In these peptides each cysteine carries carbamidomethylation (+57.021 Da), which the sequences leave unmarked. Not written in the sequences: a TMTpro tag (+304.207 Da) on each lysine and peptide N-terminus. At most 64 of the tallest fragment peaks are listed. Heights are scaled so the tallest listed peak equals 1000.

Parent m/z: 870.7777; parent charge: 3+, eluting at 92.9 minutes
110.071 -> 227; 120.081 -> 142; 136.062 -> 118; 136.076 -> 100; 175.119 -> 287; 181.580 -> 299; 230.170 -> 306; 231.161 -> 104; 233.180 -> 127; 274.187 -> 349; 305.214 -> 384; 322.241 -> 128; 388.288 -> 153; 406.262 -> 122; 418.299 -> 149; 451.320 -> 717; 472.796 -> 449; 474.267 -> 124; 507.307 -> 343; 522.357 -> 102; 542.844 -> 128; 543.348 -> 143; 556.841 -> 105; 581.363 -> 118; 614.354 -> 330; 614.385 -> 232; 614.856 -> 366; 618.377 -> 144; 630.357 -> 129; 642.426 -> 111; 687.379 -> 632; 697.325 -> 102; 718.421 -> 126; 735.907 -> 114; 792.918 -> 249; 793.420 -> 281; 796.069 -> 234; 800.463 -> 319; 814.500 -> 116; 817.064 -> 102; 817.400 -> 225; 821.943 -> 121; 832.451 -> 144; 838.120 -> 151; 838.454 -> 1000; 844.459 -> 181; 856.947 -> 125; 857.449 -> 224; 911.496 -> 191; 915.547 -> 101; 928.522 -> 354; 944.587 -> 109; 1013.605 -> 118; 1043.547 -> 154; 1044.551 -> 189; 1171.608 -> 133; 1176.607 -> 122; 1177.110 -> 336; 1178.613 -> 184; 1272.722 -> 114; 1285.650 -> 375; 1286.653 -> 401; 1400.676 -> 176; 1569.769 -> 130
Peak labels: 175.119: y1, 274.187: y2, 474.267: y4, 630.357: y6, 687.379: y7, 800.463: y8, 928.522: y9, 1043.547: y10, 1171.608: y12, 1285.650: y14, 1400.676: y15, 231.161: b1++, 944.587: b6, 472.796: b6++, 911.496: y9-NH3, 642.426: b3-NH3, 1013.605: b7-H3PO4, 507.307: b7-H3PO4++, 556.841: b8-H3PO4++, 614.354: b9-H3PO4++, 792.918: b14-H3PO4++, 856.947: b15-H3PO4++, 838.120: p-H3PO4+++, 305.214: tag ion, 614.856: b9-H3PO4++ isotope, 793.420: b14-H3PO4++ isotope, 857.449: b15-H3PO4++ isotope, 1044.551: y10 isotope, 1286.653: y14 isotope
What it could be:
- RVVLGDS(+79.97)VDGGGADQLGGVAEVR: 99%
Mods: phosphorylation on S7
Elemental formula: C100[13C]7H182N31[15N]2O40P
Theoretical neutral mass: 2609.3135 Da
Precursor error: -0.9 ppm
Bonds covered: 13 of 22
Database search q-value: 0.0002
Protein match: Guided entry of tail-anchored proteins factor CAMLG (Camlg, P49070)
Protein positions: 82-104
Organism: Mus musculus

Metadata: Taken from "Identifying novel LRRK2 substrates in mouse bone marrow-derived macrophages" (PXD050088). The sample was taken from Mus musculus. Sample conditions: material: bone marrow-derived macrophages. Cleaved with trypsin. Spectra were recorded on Orbitrap Eclipse using HCD fragmentation.